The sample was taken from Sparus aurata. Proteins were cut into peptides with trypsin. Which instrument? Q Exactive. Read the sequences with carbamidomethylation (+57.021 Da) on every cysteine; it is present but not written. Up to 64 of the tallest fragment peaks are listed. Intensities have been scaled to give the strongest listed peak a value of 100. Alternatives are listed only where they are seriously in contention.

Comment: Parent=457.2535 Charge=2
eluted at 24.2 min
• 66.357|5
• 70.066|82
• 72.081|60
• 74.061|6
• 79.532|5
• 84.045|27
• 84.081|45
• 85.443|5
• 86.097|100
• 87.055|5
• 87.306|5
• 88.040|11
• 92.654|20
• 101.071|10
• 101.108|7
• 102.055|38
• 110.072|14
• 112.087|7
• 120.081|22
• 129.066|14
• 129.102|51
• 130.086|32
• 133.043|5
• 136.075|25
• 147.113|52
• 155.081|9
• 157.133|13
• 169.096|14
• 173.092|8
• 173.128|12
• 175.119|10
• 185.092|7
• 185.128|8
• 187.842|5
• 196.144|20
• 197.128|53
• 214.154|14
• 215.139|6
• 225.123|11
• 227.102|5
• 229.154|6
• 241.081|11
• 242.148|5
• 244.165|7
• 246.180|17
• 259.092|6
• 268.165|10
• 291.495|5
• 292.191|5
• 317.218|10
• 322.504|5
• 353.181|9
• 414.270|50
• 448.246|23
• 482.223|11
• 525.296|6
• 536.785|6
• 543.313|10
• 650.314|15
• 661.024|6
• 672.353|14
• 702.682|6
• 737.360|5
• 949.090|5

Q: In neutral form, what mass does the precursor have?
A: Using (m/z − 1.00728) × 2, the mass is 912.492 Da.

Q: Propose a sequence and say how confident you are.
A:
* QLEEPAVK: 99%

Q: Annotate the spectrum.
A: {"y1": 147.113, "y2": 246.180, "y3": 317.218, "y4": 414.270, "y5": 543.313, "y6": 672.353, "b2": 242.148, "y1-H2O": 129.102, "y1-NH3": 130.086, "y2-NH3": 229.154, "b2-NH3": 225.123, "b3-H2O": 353.181, "b4-H2O": 482.223, "b6-H2O": 650.314, "a1": 101.071, "a2": 214.154, "prec-H2O++": 448.246, "internal PA": 169.096, "internal EP": 227.102, "internal EE-H2O": 241.081, "internal EE": 259.092, "internal PAV": 268.165, "immonium P": 70.066, "immonium V": 72.081, "immonium E-H2O": 84.045, "immonium K-NH3": 84.081, "immonium L/I": 86.097, "immonium K": 101.108, "immonium E": 102.055}

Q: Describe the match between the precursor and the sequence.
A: Theoretical m/z = 457.2531, thus error = +0.9 ppm.

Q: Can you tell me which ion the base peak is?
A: Ion: immonium L/I. m/z: 86.097. Corresponds to the immonium ion of leucine or isoleucine.

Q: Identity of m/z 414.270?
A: The annotation at m/z 414.270 is y4, which stands for the last 4 residues (PAVK), charge 1+.